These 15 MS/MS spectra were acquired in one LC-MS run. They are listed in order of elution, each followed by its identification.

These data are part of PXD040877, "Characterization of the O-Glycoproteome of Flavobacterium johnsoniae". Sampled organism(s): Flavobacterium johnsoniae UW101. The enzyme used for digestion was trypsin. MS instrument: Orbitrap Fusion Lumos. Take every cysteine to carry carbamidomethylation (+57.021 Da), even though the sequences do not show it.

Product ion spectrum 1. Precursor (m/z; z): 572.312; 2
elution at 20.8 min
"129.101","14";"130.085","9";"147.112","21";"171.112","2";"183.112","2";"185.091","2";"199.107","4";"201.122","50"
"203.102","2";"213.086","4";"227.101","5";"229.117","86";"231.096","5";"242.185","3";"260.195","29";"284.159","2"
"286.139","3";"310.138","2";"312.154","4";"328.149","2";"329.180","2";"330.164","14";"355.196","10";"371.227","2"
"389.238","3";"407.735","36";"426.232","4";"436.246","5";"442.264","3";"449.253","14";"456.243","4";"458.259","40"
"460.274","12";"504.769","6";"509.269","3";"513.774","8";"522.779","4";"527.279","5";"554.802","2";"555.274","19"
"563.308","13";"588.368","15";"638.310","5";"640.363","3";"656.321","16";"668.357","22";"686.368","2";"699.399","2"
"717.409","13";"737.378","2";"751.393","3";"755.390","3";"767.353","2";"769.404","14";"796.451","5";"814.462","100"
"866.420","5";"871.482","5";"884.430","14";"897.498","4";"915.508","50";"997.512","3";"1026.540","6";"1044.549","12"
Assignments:
147.112,y1
260.195,y2
389.238,y3
460.274,y4
588.368,y5
717.409,y6
814.462,y7
407.735,y7++
915.508,y8
458.259,y8++
1044.549,y9
522.779,y9++
229.117,b2
330.164,b3
755.390,b7
884.430,b8
997.512,b9
129.101,y1-H2O
130.085,y1-NH3
242.185,y2-H2O
371.227,y3-H2O
442.264,y4-H2O
699.399,y6-H2O
796.451,y7-H2O
897.498,y8-H2O
449.253,y8-H2O++
1026.540,y9-H2O
513.774,y9-H2O++
312.154,b3-H2O
737.378,b7-H2O
866.420,b8-H2O
201.122,a2
563.308,parent-H2O++
171.112,internal TP-CO
199.107,internal TP
203.102,internal ET-CO
213.086,internal ET-H2O
227.101,internal PE
231.096,internal ET
310.138,internal ETP-H2O
328.149,internal ETP
329.180,internal EKA
355.196,internal PEK
426.232,internal PEKA
456.243,internal TPEK
555.274,internal PEKAE
668.357,internal PEKAEI
Proposed sequence: VETPEKAEIK, confident, 99%
Bond coverage: 9 of 9
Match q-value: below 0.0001
Organism: Flavobacterium johnsoniae

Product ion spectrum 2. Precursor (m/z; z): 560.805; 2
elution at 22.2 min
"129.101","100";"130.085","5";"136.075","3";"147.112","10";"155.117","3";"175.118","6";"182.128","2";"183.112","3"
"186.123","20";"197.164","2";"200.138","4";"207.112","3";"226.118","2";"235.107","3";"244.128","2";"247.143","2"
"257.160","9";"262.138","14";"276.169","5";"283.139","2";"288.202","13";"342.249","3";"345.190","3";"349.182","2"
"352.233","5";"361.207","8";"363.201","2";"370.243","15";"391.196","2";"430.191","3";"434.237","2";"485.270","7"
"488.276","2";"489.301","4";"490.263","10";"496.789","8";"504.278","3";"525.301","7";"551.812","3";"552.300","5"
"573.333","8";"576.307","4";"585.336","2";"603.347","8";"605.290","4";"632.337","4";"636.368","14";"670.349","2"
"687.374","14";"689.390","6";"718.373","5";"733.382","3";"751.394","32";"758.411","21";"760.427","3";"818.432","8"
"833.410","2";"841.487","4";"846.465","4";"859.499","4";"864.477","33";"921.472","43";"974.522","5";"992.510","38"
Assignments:
175.118,y1
288.202,y2
573.333,y5
687.374,y6
758.411,y7
921.472,y8
992.510,y9
200.138,b2
363.201,b3
434.237,b4
833.410,b8
670.349,y6-NH3
182.128,b2-H2O
183.112,b2-NH3
345.190,b3-H2O
136.075,immonium Y
Proposed sequence: KAYANGVELR, confident, 99%
Bond coverage: 7 of 9
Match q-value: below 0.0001
Organism: Flavobacterium johnsoniae

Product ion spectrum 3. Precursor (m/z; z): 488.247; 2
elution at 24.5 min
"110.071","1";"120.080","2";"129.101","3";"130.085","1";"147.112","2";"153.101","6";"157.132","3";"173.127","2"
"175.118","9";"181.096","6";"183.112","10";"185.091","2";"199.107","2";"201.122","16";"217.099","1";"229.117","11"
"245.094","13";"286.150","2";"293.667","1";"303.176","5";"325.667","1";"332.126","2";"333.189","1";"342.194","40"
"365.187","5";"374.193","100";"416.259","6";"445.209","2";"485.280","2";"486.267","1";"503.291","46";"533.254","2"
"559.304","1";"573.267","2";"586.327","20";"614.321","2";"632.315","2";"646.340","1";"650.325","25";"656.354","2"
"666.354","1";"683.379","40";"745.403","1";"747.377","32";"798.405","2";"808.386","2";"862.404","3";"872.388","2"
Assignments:
175.118,y1
303.176,y2
416.259,y3
503.291,y4
650.325,y5
325.667,y5++
747.377,y6
374.193,y6++
862.404,y7
229.117,b2
286.150,y2-NH3
485.280,y4-H2O
486.267,y4-NH3
586.327,y5-CH4SO
632.315,y5-H2O
293.667,y5-CH4SO++
683.379,y6-CH4SO
342.194,y6-CH4SO++
365.187,y6-H2O++
798.405,y7-CH4SO
201.122,a2
217.099,internal PM(+15.99)-CO
245.094,internal PM(+15.99)
332.126,internal PM(+15.99)S
445.209,internal PM(+15.99)SL
573.267,internal PM(+15.99)SLQ
Proposed sequence: LDPM(+15.99)SLQR, confident, 99%
Bond coverage: 7 of 7
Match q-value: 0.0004
Organism: Flavobacterium johnsoniae

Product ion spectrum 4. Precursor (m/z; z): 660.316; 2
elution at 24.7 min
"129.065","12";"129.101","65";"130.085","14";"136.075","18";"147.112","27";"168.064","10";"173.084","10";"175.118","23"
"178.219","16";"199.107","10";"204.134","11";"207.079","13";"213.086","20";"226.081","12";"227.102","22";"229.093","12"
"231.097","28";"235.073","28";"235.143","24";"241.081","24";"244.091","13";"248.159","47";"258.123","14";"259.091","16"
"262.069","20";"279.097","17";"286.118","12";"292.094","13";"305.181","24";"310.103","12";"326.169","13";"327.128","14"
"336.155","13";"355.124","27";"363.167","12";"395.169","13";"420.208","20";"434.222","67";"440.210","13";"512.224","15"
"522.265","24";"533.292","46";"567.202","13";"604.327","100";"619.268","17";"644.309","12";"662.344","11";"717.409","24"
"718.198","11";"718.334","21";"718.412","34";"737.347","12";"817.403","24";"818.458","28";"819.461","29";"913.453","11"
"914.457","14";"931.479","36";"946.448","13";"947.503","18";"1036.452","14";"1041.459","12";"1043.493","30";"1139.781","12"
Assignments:
147.112,y1
248.159,y2
434.222,y4
533.292,y5
604.327,y6
717.409,y7
818.458,y8
947.503,y9
259.091,b2
129.101,y1-H2O
130.085,y1-NH3
522.265,y10-H2O++
241.081,b2-H2O
355.124,b3-H2O
231.097,a2
819.461,y8 iso1
Proposed sequence: EENETLAVGETK, confident, 99%
Bond coverage: 9 of 11
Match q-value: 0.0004
Organism: Flavobacterium johnsoniae

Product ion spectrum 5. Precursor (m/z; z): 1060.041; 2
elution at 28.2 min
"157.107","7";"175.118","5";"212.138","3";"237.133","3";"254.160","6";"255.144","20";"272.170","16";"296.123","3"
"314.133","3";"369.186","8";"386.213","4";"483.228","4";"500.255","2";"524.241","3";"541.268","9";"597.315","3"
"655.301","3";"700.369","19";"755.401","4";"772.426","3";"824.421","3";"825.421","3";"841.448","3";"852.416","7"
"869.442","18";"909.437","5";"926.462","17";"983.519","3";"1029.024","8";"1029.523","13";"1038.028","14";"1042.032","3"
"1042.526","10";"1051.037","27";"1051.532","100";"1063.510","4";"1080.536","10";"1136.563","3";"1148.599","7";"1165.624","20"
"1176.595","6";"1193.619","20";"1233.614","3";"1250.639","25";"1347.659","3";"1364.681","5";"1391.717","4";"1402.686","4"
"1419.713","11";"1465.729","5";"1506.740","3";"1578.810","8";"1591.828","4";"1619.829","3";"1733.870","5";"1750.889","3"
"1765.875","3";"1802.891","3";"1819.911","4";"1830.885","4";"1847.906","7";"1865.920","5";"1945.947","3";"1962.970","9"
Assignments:
175.118,y1
272.170,y2
386.213,y3
500.255,y4
700.369,y6
926.462,y8
1250.639,y11
1364.681,y12
1465.729,y13
1578.810,y14
1865.920,y17
1962.970,y18
254.160,b2
541.268,b5
755.401,b7
869.442,b8
1080.536,b10
1193.619,b11
597.315,b11++
1419.713,b13
1506.740,b14
1619.829,b15
1733.870,b16
1847.906,b17
157.107,y1-H2O
255.144,y2-NH3
369.186,y3-NH3
483.228,y4-NH3
909.437,y8-NH3
1136.563,y10-NH3
1233.614,y11-NH3
1347.659,y12-NH3
1945.947,y18-NH3
237.133,b2-NH3
524.241,b5-NH3
852.416,b8-NH3
1063.510,b10-NH3
1176.595,b11-NH3
1402.686,b13-NH3
1830.885,b17-NH3
841.448,a8
1165.624,a11
1391.717,a13
1591.828,a15
1819.911,a17
1051.037,parent-H2O++
1051.532,parent-NH3++
296.123,internal PES-H2O
314.133,internal PES
655.301,internal PESINN
Proposed sequence: RPTGELTNPNLPESINNPR, confident, 99%
Bond coverage: 14 of 18
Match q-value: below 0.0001
Organism: Flavobacterium johnsoniae

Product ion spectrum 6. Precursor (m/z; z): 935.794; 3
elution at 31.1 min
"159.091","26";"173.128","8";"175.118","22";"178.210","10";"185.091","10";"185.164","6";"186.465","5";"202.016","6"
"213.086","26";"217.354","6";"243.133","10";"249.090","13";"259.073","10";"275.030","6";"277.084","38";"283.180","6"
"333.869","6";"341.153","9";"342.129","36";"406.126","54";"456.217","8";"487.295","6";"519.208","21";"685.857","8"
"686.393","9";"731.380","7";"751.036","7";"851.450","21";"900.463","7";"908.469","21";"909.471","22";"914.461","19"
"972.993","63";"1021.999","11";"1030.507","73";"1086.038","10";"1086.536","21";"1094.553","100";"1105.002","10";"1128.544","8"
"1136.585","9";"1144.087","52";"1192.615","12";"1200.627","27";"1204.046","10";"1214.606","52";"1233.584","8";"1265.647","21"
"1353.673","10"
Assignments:
175.118,y1
686.393,y7
1214.606,y13
685.857,y14++
851.450,y17++
908.469,y18++
972.993,y19++
1030.507,y20++
1094.553,y21++
1144.087,y22++
1200.627,y23++
277.084,b2
406.126,b3
519.208,b4
1353.673,y14-NH3
1021.999,y20-NH3++
1086.038,y21-NH3++
213.086,b2-CH4SO
259.073,b2-H2O
342.129,b3-CH4SO
249.090,a2
914.461,parent-CH4SO+++
185.091,internal PS
243.133,internal EL
1086.536,y21-NH3++ iso1
Proposed sequence: M(+15.99)EELVKDENAFIRPSASGENLGGVAR, probable, 90%
Bond coverage: 12 of 25
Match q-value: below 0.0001
Organism: Flavobacterium johnsoniae

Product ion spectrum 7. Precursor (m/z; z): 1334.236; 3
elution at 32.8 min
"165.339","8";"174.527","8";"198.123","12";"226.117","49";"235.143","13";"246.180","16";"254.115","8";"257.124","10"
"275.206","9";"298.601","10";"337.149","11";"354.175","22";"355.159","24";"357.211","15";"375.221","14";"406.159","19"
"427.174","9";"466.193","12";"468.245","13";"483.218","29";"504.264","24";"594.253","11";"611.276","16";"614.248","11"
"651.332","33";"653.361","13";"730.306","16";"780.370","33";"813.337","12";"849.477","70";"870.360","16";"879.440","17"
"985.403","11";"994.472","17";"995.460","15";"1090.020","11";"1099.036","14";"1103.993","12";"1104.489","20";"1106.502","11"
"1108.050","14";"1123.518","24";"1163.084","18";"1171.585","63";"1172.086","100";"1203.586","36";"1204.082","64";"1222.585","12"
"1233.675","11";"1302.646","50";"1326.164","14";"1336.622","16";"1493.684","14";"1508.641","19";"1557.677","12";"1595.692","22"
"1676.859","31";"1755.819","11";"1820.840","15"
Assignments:
246.180,y2
375.221,y3
504.264,y4
651.332,y5
780.370,y6
879.440,y7
994.472,y8
1123.518,y9
1222.585,y10
1336.622,y11
1595.692,y14
357.211,y3-H2O
257.124,internal AQG
354.175,internal PQQ
406.159,internal EFE
483.218,internal PQQE
611.276,internal PQQEQ
Proposed sequence: TATEAM(+15.99)YAQGGDQGQQAAPQQEQSGDNVEDVEFEEVK, probable, 90%
Bond coverage: 11 of 36
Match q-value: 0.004
Organism: Flavobacterium johnsoniae

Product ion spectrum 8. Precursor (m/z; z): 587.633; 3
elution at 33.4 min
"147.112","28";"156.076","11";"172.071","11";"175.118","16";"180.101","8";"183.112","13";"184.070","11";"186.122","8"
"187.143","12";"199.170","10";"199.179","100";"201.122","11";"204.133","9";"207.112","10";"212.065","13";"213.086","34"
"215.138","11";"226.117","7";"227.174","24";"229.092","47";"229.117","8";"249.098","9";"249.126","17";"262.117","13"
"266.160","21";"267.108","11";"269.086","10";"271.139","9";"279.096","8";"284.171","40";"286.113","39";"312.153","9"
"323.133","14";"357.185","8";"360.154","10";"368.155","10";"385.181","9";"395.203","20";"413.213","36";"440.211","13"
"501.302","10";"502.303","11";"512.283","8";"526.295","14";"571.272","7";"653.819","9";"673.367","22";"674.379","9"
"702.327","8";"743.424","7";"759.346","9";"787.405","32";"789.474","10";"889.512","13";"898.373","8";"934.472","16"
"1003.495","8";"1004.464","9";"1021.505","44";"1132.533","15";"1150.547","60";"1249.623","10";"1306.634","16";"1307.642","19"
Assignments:
147.112,y1
284.171,y2
413.213,y3
207.112,y3++
526.295,y4
673.367,y5
787.405,y6
934.472,y7
1021.505,y8
1150.547,y9
1249.623,y10
1306.634,y11
653.819,y11++
227.174,b2
512.283,b5
266.160,y2-H2O
395.203,y3-H2O
1003.495,y8-H2O
1132.533,y9-H2O
702.327,y12-NH3++
759.346,y13-NH3++
199.179,a2
172.071,internal NG
201.122,internal VE-CO
229.092,internal NN
229.117,internal VE
249.098,internal EH-H2O
262.117,internal FN
267.108,internal EH
271.139,internal NGV
286.113,internal NNG
385.181,internal NNGV
1307.642,y11 iso1
Proposed sequence: IINNGVESFNFIEHK, confident, 99%
Bond coverage: 12 of 14
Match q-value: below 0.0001
Organism: Flavobacterium johnsoniae

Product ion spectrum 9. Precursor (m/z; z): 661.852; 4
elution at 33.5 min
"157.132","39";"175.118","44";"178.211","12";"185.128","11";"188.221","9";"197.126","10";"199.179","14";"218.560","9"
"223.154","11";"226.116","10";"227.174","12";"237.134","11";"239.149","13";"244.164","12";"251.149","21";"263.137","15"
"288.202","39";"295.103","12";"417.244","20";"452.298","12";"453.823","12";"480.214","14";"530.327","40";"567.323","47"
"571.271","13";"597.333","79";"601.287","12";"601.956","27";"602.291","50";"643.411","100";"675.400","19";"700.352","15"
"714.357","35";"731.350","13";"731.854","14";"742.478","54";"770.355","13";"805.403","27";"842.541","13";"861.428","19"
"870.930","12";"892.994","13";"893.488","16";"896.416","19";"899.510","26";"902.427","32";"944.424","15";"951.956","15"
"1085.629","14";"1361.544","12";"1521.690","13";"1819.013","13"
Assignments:
175.118,y1
288.202,y2
417.244,y3
530.327,y4
643.411,y5
742.478,y6
452.298,b4
567.323,b5
714.357,b6
861.428,b7
731.350,b12++
902.427,b15++
601.956,b15+++
951.956,b16++
239.149,b2-NH3
197.126,internal PV
199.179,internal LL-CO
226.116,internal PQ
227.174,internal LL
237.134,internal HV
480.214,internal HVEN
700.352,internal PQTHHV
602.291,b15+++ iso1
731.854,b12++ iso1
Proposed sequence: VRPVDM(+15.99)FPQTHHVENVVLLELR, confident, 99%
Bond coverage: 12 of 21
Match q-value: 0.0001
Organism: Flavobacterium johnsoniae

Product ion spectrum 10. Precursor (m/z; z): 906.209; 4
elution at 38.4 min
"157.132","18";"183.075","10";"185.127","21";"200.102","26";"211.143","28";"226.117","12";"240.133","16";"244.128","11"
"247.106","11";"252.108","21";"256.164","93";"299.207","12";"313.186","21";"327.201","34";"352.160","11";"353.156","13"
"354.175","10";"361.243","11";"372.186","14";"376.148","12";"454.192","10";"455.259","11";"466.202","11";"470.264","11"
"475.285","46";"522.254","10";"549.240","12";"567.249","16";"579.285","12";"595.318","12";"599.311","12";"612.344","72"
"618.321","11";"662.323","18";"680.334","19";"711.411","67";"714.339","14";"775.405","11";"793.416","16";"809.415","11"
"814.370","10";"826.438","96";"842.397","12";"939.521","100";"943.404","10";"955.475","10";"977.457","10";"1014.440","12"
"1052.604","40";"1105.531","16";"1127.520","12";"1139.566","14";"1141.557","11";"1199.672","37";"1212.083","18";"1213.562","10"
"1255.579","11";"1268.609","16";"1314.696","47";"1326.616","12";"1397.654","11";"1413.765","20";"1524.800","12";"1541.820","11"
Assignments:
361.243,y3
475.285,y4
612.344,y5
711.411,y6
826.438,y7
939.521,y8
470.264,y8++
1052.604,y9
1199.672,y10
1314.696,y11
1413.765,y12
1541.820,y13
256.164,b3
327.201,b4
455.259,b5
618.321,b6
1139.566,b10
1268.609,b11
1397.654,b12
1212.083,b21++
595.318,y5-NH3
809.415,y7-NH3
1524.800,y13-NH3
299.207,a4
157.132,internal AL-CO
185.127,internal AL
200.102,internal AQ
244.128,internal DK
252.108,internal HN
313.186,internal LAQ
352.160,internal DVH
353.156,internal HNT
372.186,internal QDK
466.202,internal DVHN
522.254,internal YTEK
Proposed sequence: AALAQYTEKYEEALQDKQQVDFLLDVHNTIK, confident, 99%
Bond coverage: 18 of 30
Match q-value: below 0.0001
Organism: Flavobacterium johnsoniae

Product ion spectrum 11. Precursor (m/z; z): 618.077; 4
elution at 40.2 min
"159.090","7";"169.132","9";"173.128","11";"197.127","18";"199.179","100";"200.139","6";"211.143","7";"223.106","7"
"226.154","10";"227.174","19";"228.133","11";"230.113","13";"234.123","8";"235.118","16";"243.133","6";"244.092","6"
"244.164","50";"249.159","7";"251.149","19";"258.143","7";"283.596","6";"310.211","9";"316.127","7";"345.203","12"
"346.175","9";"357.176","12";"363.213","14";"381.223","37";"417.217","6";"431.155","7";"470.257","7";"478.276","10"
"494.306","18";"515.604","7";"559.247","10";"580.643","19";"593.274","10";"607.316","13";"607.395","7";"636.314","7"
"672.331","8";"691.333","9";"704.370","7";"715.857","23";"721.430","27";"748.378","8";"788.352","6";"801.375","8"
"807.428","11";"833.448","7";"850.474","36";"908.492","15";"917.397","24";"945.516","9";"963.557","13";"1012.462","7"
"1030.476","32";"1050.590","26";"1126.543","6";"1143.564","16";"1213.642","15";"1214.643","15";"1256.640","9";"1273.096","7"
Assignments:
244.164,y2
381.223,y3
494.306,y4
607.395,y5
721.430,y6
850.474,y7
963.557,y8
1050.590,y9
1213.642,y10
748.378,y18+++
227.174,b2
1143.564,b9
1256.640,b10
226.154,y2-H2O
363.213,y3-H2O
833.448,y7-NH3
310.211,b3-H2O
1126.543,b9-NH3
199.179,a2
200.139,internal NL-CO
228.133,internal NL
230.113,internal TQ
235.118,internal HP
243.133,internal EI
244.092,internal EN
251.149,internal IH
258.143,internal EK
357.176,internal LEN
431.155,internal WDE
470.257,internal LENL
478.276,internal NLIH
559.247,internal EKWD
159.090,immonium W
1214.643,y10 iso1
Proposed sequence: LITQEKWDEIYSLENLIHPK, confident, 99%
Bond coverage: 11 of 19
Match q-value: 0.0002
Organism: Flavobacterium johnsoniae

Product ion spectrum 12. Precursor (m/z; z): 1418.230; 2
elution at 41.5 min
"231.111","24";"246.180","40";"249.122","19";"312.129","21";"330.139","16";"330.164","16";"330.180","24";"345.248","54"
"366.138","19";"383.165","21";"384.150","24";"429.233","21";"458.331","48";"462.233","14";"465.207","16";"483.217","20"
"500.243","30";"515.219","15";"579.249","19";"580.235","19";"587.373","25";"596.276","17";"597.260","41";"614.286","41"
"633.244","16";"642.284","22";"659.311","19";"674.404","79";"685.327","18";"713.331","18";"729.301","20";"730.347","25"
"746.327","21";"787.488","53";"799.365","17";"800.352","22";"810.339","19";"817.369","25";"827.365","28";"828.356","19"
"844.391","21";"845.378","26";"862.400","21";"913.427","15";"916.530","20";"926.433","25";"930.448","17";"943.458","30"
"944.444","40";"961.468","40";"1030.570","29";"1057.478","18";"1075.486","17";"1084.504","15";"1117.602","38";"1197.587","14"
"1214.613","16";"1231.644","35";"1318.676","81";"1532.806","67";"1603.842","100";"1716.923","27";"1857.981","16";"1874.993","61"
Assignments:
246.180,y2
345.248,y3
458.331,y4
587.373,y5
674.404,y6
787.488,y7
916.530,y8
1030.570,y9
1117.602,y10
1231.644,y11
1318.676,y12
1532.806,y14
1603.842,y15
1716.923,y16
1874.993,y18
249.122,b2
462.233,b4
862.400,b9
961.468,b10
1857.981,y18-NH3
231.111,b2-H2O
330.180,b3-H2O
659.311,b7-H2O
730.347,b8-H2O
844.391,b9-H2O
845.378,b9-NH3
943.458,b10-H2O
944.444,b10-NH3
1214.613,b13-H2O
330.139,internal NGGT
330.164,internal ELS
429.233,internal SEIV
Proposed sequence: FTVNGGTANVGTIALTSNSNELSEIVVK, confident, 99%
Bond coverage: 18 of 27
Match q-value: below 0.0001
Organism: Flavobacterium johnsoniae

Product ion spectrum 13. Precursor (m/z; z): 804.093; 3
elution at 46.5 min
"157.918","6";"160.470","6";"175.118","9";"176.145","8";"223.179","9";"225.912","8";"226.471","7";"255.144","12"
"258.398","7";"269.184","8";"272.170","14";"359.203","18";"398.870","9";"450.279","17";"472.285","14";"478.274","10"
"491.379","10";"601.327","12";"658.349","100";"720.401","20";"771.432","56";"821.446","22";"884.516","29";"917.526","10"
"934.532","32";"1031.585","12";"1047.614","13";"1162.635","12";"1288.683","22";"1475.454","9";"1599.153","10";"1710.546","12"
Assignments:
175.118,y1
272.170,y2
359.203,y3
472.285,y4
601.327,y5
658.349,y6
771.432,y7
884.516,y8
1031.585,y9
478.274,b4
720.401,b6
821.446,b7
934.532,b8
1047.614,b9
1162.635,b10
255.144,y2-NH3
450.279,a4
Proposed sequence: IINHLETLLDGCFLLGELSPR, confident, 99%
Bond coverage: 15 of 20
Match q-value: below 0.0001
Organism: Flavobacterium johnsoniae

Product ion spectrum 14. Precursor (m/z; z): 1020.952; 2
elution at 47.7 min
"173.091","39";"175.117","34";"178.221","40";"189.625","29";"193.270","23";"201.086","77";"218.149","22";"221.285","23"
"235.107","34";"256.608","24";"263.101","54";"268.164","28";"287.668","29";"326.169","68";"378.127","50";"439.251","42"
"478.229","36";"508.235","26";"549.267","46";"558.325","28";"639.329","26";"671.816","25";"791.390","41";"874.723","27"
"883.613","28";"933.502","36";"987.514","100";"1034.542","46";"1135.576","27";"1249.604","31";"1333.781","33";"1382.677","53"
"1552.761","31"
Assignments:
218.149,y2
478.229,y4
549.267,y5
791.390,y7
987.514,y9
1249.604,y11
201.086,b2
173.091,a2
326.169,internal PVE
378.127,internal DDF
439.251,internal PVEI
639.329,internal PVEIAE
Proposed sequence: AEDDFDVDFPVEIAEMAK, probable, 90%
Bond coverage: 7 of 17
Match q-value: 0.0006
Organism: Flavobacterium johnsoniae

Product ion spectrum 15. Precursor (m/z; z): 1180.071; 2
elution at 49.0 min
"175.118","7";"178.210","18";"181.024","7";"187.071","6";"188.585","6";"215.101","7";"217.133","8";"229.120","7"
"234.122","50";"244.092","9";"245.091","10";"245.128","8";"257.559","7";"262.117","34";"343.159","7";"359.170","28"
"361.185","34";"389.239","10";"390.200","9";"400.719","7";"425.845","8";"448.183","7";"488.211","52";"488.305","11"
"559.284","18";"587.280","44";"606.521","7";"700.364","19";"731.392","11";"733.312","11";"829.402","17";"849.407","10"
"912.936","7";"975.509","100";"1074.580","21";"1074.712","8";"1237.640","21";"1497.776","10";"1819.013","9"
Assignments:
389.239,y3
488.305,y4
731.392,y6
975.509,y8
1074.580,y9
1237.640,y10
1497.776,y12
262.117,b2
361.185,b3
733.312,b7
245.091,b2-NH3
234.122,a2
187.071,internal DA
215.101,internal VD
217.133,internal PF-CO
244.092,internal NE
245.128,internal PF
343.159,internal NEV
359.170,internal PFN
390.200,internal EFI
488.211,internal PFNE
587.280,internal PFNEV
700.364,internal PFNEVL
Proposed sequence: NFVDADAEFIYVPFNEVLEK, confident, 99%
Bond coverage: 10 of 19
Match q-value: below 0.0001
Organism: Flavobacterium johnsoniae